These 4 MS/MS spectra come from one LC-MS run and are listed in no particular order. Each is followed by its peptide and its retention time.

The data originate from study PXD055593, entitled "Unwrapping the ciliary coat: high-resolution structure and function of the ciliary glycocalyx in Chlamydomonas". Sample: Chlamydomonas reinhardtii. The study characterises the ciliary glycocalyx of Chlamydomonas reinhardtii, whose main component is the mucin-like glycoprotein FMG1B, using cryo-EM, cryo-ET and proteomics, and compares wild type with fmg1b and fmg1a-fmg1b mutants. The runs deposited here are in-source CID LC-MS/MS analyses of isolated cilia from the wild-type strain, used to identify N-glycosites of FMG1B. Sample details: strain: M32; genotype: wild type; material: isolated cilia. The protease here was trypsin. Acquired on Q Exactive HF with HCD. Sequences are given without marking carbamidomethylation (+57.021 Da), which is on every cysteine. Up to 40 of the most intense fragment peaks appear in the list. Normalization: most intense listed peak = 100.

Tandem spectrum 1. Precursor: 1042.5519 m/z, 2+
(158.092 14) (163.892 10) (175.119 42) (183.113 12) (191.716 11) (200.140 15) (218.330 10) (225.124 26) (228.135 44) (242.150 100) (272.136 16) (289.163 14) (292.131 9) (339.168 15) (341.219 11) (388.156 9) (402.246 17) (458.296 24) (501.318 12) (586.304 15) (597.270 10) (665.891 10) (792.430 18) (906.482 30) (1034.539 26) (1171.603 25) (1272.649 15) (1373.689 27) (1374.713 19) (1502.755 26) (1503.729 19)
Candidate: LQLNLETTHQNYQVINR, probability 0.99
Matched peaks:
(158.092 14)[y1-NH3] (163.892 10)[?] (175.119 42)[y1] (183.113 12)[?] (191.716 11)[?] (200.140 15)[LN-CO internal] (218.330 10)[?] (225.124 26)[b2-NH3] (228.135 44)[LN internal] (242.150 100)[b2] (272.136 16)[y2-NH3] (289.163 14)[y2] (292.131 9)[YQ internal] (339.168 15)[?] (341.219 11)[LNL internal] (388.156 9)[?] (402.246 17)[y3] (458.296 24)[?] (501.318 12)[y4] (586.304 15)[y9++] (597.270 10)[?] (665.891 10)[?] (792.430 18)[y6] (906.482 30)[y7] (1034.539 26)[y8] (1171.603 25)[y9] (1272.649 15)[y10] (1373.689 27)[y11] (1374.713 19)[?] (1502.755 26)[y12] (1503.729 19)[?]
tR = 105.6 min

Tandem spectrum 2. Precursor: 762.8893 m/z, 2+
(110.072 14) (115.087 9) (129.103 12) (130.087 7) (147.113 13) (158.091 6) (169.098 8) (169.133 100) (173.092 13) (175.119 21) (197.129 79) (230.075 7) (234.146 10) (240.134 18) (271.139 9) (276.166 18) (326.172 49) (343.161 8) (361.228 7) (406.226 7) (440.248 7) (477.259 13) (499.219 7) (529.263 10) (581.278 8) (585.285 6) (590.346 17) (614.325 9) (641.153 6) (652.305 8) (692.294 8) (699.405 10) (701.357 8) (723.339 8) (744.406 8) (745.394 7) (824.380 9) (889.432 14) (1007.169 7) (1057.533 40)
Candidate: AAPVEPASTSHAATSK, probability 0.99
Matched peaks:
(110.072 14)[imm(H)] (115.087 9)[a2] (129.103 12)[y1-H2O] (130.087 7)[y1-NH3] (147.113 13)[y1] (158.091 6)[?] (169.098 8)[?] (169.133 100)[?] (173.092 13)[?] (175.119 21)[?] (197.129 79)[?] (230.075 7)[?] (234.146 10)[y2] (240.134 18)[b3] (271.139 9)[?] (276.166 18)[?] (326.172 49)[PVE internal] (343.161 8)[?] (361.228 7)[?] (406.226 7)[y4] (440.248 7)[?] (477.259 13)[y5] (499.219 7)[?] (529.263 10)[y11++] (581.278 8)[?] (585.285 6)[y12-NH3++] (590.346 17)[?] (614.325 9)[y6] (641.153 6)[?] (652.305 8)[?] (692.294 8)[?] (699.405 10)[?] (701.357 8)[y7] (723.339 8)[?] (744.406 8)[?] (745.394 7)[?] (824.380 9)[?] (889.432 14)[y9] (1007.169 7)[?] (1057.533 40)[y11]
tR = 37.9 min

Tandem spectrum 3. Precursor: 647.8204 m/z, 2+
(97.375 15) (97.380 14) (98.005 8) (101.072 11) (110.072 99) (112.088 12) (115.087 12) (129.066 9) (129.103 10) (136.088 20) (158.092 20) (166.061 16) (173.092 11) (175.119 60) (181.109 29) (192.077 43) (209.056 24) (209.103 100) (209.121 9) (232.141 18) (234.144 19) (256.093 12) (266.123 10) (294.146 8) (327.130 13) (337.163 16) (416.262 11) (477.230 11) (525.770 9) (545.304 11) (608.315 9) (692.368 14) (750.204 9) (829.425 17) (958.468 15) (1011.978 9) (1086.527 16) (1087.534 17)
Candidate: AHQEHFEQIR, probability 0.99
Matched peaks:
(97.375 15)[?] (97.380 14)[?] (98.005 8)[?] (101.072 11)[imm(Q)] (110.072 99)[imm(H)] (112.088 12)[imm(R-NH3)] (115.087 12)[?] (129.066 9)[?] (129.103 10)[?] (136.088 20)[?] (158.092 20)[y1-NH3] (166.061 16)[?] (173.092 11)[?] (175.119 60)[y1] (181.109 29)[a2] (192.077 43)[?] (209.056 24)[?] (209.103 100)[b2] (209.121 9)[?] (232.141 18)[?] (234.144 19)[?] (256.093 12)[?] (266.123 10)[HQ internal] (294.146 8)[?] (327.130 13)[?] (337.163 16)[b3] (416.262 11)[y3] (477.230 11)[?] (525.770 9)[?] (545.304 11)[y4] (608.315 9)[?] (692.368 14)[y5] (750.204 9)[?] (829.425 17)[y6] (958.468 15)[y7] (1011.978 9)[?] (1086.527 16)[y8] (1087.534 17)[y8 M+1]
tR = 41.0 min

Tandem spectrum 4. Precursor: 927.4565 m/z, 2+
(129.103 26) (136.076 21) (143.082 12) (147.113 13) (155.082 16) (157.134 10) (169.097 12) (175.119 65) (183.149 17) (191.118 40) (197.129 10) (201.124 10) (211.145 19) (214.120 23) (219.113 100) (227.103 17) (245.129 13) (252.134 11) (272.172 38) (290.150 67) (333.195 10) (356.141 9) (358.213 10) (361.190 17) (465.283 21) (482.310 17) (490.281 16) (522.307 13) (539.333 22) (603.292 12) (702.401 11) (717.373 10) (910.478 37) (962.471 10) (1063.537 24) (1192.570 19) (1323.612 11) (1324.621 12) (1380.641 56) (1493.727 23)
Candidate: FAAALGMETEMYGPPLR, probability 0.99
Matched peaks:
(129.103 26)[?] (136.076 21)[imm(Y)] (143.082 12)[AA internal] (147.113 13)[?] (155.082 16)[GP internal] (157.134 10)[?] (169.097 12)[?] (175.119 65)[y1] (183.149 17)[PL-CO internal] (191.118 40)[a2] (197.129 10)[?] (201.124 10)[?] (211.145 19)[PL internal] (214.120 23)[AAA internal] (219.113 100)[b2] (227.103 17)[?] (245.129 13)[?] (252.134 11)[GPP internal] (272.172 38)[?] (290.150 67)[b3] (333.195 10)[a4] (356.141 9)[?] (358.213 10)[?] (361.190 17)[b4] (465.283 21)[y4-NH3] (482.310 17)[y4] (490.281 16)[?] (522.307 13)[y5-NH3] (539.333 22)[y5] (603.292 12)[?] (702.401 11)[y6] (717.373 10)[?] (910.478 37)[?] (962.471 10)[y8] (1063.537 24)[y9] (1192.570 19)[y10] (1323.612 11)[y11] (1324.621 12)[y11 M+1] (1380.641 56)[y12] (1493.727 23)[y13]
tR = 142.9 min